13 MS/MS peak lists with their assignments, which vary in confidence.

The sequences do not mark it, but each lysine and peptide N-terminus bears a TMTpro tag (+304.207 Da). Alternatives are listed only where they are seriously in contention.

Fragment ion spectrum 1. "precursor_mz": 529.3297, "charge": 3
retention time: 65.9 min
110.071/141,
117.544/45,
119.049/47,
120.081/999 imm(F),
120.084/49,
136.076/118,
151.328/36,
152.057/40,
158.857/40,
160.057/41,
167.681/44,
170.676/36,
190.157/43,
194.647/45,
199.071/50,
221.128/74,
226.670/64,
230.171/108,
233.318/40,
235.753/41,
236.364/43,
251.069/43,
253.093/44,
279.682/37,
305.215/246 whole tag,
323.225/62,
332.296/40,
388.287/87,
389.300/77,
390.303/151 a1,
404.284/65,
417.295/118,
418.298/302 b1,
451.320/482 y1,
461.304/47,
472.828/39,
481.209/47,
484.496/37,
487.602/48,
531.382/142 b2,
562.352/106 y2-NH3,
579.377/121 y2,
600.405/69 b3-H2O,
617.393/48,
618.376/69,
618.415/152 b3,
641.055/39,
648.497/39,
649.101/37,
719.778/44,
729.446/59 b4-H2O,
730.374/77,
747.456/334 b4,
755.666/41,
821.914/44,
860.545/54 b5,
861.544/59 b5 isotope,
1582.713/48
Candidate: LISELFQK
How sure: 0.98
Other contenders: n/a
Modifications: only the fixed ones | Backbone bonds with an ion: 7 of 7

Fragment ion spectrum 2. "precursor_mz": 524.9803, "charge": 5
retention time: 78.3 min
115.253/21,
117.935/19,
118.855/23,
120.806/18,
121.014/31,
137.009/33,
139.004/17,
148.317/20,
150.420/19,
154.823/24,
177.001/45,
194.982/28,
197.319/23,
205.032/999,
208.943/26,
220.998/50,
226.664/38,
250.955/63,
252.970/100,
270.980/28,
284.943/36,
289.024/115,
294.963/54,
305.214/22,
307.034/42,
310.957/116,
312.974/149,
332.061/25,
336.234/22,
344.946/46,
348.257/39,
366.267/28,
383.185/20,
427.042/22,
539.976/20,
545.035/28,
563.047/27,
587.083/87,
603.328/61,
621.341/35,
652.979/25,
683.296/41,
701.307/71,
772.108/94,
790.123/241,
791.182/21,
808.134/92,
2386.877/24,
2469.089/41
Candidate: unassigned

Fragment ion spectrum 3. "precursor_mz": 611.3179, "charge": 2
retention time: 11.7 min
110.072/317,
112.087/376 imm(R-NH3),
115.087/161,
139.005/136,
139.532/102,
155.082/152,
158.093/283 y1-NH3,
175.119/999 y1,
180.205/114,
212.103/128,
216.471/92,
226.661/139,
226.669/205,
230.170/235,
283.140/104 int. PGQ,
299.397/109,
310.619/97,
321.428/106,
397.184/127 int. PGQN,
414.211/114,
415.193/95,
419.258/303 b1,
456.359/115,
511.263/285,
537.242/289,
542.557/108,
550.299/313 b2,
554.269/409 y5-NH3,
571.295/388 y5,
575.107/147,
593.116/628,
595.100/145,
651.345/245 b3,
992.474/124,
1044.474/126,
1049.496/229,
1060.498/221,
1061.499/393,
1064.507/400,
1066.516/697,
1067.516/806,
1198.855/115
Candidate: NMTPGQNR
How sure: 0.45
Other contenders: n/a

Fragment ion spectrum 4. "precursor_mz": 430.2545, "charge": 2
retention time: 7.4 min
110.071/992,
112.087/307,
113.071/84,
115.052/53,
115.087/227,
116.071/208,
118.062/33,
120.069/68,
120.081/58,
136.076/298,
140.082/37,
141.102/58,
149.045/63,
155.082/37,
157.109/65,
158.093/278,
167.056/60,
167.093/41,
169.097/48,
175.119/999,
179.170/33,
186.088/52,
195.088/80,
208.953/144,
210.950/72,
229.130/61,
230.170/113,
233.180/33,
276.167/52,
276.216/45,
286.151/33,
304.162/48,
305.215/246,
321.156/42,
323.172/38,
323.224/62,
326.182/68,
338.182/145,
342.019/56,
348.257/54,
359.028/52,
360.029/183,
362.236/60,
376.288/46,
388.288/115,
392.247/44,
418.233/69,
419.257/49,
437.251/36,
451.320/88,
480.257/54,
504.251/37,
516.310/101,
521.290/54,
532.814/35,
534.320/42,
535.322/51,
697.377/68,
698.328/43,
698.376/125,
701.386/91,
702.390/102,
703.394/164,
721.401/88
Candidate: not identified

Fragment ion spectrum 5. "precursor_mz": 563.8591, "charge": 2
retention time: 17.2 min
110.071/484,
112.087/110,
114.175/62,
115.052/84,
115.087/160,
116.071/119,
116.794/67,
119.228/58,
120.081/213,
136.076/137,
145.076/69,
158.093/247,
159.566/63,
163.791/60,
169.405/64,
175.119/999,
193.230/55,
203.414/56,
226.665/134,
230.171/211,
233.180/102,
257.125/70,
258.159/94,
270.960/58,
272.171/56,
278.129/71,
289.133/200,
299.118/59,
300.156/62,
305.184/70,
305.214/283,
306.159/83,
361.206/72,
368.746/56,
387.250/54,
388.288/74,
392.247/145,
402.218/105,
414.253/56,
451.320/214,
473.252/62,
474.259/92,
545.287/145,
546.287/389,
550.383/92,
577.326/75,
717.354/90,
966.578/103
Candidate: not identified

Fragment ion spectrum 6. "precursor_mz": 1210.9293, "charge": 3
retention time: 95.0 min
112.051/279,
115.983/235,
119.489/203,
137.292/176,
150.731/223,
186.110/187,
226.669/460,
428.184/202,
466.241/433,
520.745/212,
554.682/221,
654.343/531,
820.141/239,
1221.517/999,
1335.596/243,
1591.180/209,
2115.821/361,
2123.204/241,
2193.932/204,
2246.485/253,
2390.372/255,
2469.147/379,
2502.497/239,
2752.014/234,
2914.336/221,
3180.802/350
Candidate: not identified

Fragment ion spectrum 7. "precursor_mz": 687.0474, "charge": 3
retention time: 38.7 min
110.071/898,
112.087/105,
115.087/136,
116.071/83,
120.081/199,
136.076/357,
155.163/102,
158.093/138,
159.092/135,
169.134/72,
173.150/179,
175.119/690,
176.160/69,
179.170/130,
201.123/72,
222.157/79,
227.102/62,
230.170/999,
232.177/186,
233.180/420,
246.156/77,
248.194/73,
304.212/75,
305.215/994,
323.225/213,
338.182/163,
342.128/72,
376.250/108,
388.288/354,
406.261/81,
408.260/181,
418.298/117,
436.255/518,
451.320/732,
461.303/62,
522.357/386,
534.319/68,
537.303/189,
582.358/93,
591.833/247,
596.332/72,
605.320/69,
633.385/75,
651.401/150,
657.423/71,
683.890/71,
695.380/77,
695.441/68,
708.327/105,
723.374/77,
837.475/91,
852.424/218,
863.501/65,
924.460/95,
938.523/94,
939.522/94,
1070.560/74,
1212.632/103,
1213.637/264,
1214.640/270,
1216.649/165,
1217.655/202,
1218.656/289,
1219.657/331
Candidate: no reliable match

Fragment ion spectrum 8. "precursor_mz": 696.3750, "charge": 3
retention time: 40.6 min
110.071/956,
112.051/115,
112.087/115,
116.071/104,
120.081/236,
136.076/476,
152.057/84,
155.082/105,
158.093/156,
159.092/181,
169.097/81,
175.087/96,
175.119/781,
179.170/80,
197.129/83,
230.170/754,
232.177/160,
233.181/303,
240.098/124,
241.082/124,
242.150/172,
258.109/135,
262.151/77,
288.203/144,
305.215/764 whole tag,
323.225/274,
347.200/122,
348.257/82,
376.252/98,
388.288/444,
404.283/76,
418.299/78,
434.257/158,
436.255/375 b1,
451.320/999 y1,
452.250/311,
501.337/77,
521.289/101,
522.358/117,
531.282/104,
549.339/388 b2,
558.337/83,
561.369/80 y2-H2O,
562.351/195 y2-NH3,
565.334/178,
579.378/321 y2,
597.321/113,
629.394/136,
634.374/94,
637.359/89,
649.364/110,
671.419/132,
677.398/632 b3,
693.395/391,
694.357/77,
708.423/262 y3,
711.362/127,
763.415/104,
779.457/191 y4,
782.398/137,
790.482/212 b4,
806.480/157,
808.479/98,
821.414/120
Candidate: MIQIQENM[Oxidation]AEQK
How sure: 0.65
Other contenders: M[Oxidation]IQIQENMAEQK (0.30)

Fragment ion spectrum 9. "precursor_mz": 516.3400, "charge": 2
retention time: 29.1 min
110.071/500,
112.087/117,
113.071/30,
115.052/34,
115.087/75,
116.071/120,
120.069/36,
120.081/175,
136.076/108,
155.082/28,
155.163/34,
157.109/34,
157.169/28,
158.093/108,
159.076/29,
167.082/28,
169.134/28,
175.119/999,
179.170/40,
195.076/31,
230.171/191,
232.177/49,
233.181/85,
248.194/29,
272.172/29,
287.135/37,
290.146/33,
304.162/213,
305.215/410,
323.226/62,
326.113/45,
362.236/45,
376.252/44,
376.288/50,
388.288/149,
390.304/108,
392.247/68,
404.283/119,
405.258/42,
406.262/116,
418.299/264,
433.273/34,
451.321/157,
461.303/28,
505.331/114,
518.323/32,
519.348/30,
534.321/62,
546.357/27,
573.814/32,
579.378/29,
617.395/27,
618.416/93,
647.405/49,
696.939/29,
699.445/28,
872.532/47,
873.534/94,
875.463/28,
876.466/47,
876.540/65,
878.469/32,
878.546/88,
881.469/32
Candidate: unassigned

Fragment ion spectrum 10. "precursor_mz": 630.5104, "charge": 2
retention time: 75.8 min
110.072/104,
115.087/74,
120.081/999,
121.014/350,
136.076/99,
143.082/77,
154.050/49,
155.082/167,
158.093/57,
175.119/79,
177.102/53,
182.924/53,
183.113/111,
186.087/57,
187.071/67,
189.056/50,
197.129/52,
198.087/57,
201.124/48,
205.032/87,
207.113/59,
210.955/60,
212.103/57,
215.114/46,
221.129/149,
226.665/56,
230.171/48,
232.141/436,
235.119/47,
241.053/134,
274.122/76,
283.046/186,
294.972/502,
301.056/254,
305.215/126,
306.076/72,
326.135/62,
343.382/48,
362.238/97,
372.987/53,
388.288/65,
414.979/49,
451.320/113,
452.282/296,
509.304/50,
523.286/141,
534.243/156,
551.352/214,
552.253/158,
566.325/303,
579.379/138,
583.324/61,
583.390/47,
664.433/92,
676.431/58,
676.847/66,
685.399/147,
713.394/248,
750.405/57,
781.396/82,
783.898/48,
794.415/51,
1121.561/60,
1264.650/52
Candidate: unidentified

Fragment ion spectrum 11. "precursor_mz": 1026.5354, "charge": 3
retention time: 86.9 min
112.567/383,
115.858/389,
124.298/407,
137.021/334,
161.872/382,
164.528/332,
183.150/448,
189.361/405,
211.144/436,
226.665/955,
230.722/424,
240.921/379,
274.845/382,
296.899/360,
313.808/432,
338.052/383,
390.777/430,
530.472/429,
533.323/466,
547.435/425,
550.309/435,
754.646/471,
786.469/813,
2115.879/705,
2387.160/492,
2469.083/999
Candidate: unassigned

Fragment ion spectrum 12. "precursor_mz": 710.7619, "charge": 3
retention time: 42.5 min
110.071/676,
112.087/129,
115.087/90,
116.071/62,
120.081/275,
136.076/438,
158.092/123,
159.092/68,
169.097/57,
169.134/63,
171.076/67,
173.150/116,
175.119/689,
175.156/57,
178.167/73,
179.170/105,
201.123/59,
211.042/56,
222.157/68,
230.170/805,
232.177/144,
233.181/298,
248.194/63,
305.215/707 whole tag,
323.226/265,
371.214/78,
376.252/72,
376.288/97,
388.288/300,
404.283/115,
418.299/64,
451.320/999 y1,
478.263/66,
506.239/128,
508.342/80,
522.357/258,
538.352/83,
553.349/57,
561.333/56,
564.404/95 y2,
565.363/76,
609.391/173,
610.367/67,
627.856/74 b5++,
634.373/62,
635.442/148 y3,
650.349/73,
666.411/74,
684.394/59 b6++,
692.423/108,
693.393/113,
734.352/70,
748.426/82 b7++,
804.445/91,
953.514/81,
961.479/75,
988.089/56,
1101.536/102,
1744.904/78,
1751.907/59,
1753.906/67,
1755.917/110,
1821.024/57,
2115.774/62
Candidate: KQMEELQALK
How sure: 0.75
Other contenders: n/a

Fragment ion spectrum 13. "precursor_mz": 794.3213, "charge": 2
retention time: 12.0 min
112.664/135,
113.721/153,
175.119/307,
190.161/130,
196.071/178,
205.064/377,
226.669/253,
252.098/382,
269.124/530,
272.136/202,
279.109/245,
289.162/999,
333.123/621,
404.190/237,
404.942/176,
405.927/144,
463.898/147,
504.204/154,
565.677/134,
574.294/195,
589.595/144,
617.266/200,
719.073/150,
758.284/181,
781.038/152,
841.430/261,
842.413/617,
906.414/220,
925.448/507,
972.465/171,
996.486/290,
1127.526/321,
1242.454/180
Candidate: unassigned

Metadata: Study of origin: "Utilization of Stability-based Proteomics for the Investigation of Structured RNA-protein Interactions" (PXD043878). The sample was obtained from Homo sapiens. Proteins were cut into peptides with trypsin. The measurements used Orbitrap Exploris 480 as the mass spectrometer and HCD for fragmentation.